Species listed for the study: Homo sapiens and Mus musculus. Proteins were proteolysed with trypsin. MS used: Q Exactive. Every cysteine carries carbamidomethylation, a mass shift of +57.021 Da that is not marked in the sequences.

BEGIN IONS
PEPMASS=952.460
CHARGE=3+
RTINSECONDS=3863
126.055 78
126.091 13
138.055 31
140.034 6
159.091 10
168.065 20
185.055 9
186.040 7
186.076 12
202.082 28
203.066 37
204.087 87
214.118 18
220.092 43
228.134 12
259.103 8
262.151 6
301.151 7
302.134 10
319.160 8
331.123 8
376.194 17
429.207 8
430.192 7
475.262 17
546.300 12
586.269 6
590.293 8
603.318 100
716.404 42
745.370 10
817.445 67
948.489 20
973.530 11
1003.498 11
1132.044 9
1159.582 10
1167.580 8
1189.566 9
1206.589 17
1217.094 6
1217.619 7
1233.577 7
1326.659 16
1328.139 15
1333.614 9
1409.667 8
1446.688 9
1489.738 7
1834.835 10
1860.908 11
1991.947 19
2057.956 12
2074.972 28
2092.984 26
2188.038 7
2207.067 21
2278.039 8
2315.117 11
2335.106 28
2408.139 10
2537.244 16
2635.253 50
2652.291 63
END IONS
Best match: no confident match
Neutral mass: 2854.358 Da